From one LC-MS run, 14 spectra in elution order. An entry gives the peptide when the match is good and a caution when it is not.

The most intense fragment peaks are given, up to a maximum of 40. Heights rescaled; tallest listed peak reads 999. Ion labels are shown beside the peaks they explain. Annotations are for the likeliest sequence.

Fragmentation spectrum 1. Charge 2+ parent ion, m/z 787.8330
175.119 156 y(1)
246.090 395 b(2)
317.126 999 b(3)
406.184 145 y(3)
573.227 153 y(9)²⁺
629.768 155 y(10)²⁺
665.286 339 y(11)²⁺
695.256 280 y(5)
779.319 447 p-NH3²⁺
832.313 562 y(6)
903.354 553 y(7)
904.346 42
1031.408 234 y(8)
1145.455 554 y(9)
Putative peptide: MNALNQAHC(+57.02)EAC(+57.02)R
Estimated confidence: very high, 99%
Runners-up: nothing close

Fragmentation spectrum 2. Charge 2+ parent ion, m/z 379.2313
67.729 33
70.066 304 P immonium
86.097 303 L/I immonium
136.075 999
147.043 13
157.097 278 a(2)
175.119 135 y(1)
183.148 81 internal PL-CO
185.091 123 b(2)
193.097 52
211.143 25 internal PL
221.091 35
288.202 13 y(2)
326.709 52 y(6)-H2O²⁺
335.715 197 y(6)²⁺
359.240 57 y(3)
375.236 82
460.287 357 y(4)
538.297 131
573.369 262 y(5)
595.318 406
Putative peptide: SPLTAIR
Estimated confidence: high, 85%
Runners-up: SPLTALR, very low, 10%
I/L variants: identical fragment masses.

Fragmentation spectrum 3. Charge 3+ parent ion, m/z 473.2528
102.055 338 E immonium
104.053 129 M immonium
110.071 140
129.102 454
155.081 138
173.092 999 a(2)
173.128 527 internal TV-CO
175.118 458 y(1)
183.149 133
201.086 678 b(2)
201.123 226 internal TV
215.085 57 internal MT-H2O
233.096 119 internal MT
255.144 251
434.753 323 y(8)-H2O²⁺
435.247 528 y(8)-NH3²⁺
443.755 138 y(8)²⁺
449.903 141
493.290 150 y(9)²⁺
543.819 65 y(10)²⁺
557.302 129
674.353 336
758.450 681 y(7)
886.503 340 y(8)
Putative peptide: AEMTVQGADIVKR
Estimated confidence: very high, 99%
Runners-up: nothing close

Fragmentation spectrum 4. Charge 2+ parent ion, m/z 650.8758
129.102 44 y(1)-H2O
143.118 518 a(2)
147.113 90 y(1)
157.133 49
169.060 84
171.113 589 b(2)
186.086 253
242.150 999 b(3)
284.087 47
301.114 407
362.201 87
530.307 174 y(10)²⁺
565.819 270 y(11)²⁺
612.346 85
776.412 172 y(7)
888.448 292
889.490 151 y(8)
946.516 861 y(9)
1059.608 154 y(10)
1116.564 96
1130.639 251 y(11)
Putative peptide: AVALGIEDAVSKK
Estimated confidence: very high, 99%
Runners-up: nothing close
Apparently also in the isolation window: GQDIFEHISQK (2+, m/z 651.32): 186.086 [b(2)], 301.114 [b(3)], 362.201 [y(3)], 612.346 [y(5)], 1116.564 [y(9)]

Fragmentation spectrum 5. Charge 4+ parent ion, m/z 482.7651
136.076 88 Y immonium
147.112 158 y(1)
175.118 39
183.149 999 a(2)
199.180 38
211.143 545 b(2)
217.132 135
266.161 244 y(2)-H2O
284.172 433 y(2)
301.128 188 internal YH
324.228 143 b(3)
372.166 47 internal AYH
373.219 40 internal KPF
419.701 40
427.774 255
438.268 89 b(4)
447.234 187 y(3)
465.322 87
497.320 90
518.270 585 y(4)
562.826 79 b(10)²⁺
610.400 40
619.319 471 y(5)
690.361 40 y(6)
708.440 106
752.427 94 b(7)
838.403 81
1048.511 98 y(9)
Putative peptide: PIINSQVKPFNATAYHK
Estimated confidence: very high, 99%
Runners-up: nothing close

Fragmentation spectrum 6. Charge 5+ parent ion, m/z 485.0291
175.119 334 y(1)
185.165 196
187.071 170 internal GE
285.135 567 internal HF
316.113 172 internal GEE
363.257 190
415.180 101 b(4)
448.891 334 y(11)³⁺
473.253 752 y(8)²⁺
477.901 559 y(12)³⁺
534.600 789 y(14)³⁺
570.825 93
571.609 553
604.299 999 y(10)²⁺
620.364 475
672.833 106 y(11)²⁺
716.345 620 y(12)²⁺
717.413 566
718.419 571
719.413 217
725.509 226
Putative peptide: VGEEFEEGLSHFDFSAAHTRR
Estimated confidence: high, 90%
Runners-up: nothing close

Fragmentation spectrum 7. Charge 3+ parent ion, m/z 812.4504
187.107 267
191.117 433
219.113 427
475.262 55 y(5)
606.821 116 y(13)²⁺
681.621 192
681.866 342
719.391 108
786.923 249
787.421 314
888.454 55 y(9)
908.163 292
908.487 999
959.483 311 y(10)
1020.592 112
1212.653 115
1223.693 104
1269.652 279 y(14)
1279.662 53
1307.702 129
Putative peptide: RIVDKVNDLLGPGVAQAVDGGSVR
Estimated confidence: low, 60%
Runners-up: nothing close

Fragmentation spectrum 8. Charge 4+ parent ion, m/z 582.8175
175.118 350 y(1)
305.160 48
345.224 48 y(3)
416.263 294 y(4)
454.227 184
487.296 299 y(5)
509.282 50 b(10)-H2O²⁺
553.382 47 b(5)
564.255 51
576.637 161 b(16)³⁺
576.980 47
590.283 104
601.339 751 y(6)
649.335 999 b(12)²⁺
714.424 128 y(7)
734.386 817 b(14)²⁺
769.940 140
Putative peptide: RAILVGHNSSFDLGFLNAAVAR
Estimated confidence: high, 90%
Runners-up: nothing close

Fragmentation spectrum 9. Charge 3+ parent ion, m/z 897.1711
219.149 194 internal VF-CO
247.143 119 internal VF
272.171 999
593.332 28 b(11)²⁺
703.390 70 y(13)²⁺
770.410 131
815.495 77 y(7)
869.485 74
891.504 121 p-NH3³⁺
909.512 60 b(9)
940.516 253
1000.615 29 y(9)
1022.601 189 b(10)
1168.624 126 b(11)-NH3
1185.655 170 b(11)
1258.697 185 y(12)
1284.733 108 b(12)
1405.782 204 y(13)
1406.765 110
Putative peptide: ARPLVVGDTIYVFGNSGKLEALTIR
Estimated confidence: moderate, 80%
Runners-up: ARPLVVGDTIYVFGNSGKLEALTLR, very low, 10%
I/L variants: identical fragment masses.

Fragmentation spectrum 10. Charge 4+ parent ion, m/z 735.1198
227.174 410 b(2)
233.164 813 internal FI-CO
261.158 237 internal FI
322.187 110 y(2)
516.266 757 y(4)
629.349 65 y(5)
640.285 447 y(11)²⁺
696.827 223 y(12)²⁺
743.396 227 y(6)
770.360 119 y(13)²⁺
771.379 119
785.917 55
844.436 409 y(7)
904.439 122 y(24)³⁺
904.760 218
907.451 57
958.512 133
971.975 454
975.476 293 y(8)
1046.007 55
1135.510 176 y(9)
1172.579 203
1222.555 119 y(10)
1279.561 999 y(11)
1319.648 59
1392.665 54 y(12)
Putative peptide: LLSSVQGEKIDEVFIGSC(+57.02)MTNIGHFR
Estimated confidence: high, 90%
Runners-up: nothing close

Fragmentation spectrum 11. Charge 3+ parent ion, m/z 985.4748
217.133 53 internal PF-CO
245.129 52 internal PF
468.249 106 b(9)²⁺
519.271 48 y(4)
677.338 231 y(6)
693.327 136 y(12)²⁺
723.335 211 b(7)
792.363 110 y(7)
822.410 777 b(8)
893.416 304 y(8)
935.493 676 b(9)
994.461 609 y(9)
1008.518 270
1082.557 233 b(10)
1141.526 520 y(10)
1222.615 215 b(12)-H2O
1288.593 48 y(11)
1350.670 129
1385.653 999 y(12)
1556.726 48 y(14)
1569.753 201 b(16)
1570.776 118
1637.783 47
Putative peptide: HLNSGDVVIFSAGTGNPFFTTDSAAC(+57.02)LR
Estimated confidence: high, 90%
Runners-up: nothing close

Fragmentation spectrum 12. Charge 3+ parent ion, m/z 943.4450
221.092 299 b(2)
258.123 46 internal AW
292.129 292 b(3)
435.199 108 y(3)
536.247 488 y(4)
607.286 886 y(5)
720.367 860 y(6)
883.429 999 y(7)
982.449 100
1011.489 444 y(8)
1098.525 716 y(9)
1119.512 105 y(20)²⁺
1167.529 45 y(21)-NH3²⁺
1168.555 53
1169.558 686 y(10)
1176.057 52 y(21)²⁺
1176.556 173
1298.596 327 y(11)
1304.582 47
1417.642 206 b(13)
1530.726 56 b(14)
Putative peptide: GYAWLDTGTHDSLLEASQYIATMER
Estimated confidence: very high, 99%
Runners-up: nothing close

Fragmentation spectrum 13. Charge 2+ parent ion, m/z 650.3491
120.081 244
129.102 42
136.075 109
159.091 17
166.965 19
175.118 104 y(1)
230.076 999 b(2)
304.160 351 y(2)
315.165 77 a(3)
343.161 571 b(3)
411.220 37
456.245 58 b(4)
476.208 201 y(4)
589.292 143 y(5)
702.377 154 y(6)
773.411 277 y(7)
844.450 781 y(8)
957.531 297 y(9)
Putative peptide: DNLIAALLGDER
Estimated confidence: very high, 99%
Runners-up: nothing close

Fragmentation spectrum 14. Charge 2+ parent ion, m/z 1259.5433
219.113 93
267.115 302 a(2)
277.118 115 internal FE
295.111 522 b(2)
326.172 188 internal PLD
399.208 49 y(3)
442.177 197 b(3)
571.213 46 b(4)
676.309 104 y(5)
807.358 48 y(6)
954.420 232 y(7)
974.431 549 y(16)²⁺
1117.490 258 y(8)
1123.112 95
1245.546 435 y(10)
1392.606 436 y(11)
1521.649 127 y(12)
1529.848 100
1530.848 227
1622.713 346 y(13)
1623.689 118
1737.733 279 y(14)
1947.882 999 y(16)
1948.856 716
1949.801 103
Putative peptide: YMFEPLDTEFGAYFMNYHSR
Estimated confidence: very high, 99%
Runners-up: nothing close

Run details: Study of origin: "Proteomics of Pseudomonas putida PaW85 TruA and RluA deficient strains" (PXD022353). organism=Pseudomonas putida KT2440. The study asks how loss of the tRNA pseudouridine synthases TruA or RluA changes the proteome of Pseudomonas putida, in relation to an elevated mutation frequency. Wild-type, truA deletion and rluA deletion strains were grown in three independent cultures each to mid-log phase and compared by label-free whole-cell proteomics. Experimental condition: strain: PaW85 (KT2440 isogenic); material: whole cells; genotype: rluA deletion; medium: M9 glucose + casamino acids; time: mid-log phase. Protease for the digest: trypsin. Data acquired on LTQ Orbitrap XL.